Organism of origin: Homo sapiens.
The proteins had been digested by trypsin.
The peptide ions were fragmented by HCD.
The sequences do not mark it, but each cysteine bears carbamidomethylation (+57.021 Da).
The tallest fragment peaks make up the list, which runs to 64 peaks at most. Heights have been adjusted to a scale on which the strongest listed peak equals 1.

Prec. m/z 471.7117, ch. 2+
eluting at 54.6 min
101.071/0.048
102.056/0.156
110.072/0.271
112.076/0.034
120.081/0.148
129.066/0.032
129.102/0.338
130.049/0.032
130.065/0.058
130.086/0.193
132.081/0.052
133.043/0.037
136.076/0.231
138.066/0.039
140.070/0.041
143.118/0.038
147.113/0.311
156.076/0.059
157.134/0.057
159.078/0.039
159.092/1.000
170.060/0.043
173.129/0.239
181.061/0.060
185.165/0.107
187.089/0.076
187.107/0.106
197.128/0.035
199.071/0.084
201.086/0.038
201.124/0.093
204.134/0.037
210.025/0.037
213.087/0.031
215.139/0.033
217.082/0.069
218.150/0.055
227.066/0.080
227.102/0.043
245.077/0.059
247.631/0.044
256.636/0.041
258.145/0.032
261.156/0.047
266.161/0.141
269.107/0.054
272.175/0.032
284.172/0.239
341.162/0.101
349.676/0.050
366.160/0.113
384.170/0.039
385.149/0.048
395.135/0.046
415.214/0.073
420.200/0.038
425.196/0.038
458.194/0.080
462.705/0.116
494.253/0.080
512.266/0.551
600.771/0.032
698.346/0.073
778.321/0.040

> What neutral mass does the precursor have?
941.409 Da, from (m/z − 1.00728) × 2.

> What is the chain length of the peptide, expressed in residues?
7 residues long.

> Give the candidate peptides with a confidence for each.
1) EDWPMHK	confident, 99%

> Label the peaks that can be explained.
{"147.113": "y1", "284.172": "y2", "415.214": "y3", "512.266": "y4", "256.636": "y4++", "698.346": "y5", "349.676": "y5++", "245.077": "b2", "129.102": "y1-H2O", "130.086": "y1-NH3", "266.161": "y2-H2O", "494.253": "y4-H2O", "341.162": "y5-NH3++", "227.066": "b2-H2O", "102.056": "a1", "217.082": "a2", "462.705": "precursor-H2O++", "269.107": "int MH", "366.160": "int PMH", "110.072": "immonium H", "159.092": "immonium W"}

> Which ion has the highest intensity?
The peak at m/z 159.092 belongs to immonium W, i.e. the immonium ion of tryptophan.

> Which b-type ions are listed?
b2.